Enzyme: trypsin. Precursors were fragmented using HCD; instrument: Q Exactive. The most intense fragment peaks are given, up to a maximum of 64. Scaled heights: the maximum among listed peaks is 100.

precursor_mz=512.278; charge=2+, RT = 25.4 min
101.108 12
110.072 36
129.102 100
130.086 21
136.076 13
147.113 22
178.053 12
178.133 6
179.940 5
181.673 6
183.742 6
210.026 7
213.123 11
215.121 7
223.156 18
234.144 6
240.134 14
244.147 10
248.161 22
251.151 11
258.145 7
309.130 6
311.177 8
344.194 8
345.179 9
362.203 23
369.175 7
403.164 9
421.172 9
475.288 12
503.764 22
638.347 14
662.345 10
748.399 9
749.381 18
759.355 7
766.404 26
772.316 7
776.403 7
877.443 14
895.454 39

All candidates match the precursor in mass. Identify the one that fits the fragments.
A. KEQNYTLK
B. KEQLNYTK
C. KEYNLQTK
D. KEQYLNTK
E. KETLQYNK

Option D: KEQYLNTK. The b and y ions that match come to 6 for A, 8 for B, 7 for C, 11 for D and 5 for E.

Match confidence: confident
Ions assigned:
101.108: a(1)
129.102: y(1)-H2O
130.086: y(1)-NH3
136.076: imm(Y)
147.113: y(1)
240.134: b(2)-H2O
248.161: y(2)
258.145: b(2)
344.194: y(3)-H2O
345.179: y(3)-NH3
362.203: y(3)
369.175: b(3)-NH3
403.164: int. EQY-H2O
421.172: int. EQY
475.288: y(4)
503.764: prec-NH3++
638.347: y(5)
662.345: b(5)
748.399: y(6)-H2O
749.381: y(6)-NH3
766.404: y(6)
776.403: b(6)
877.443: b(7)
895.454: y(7)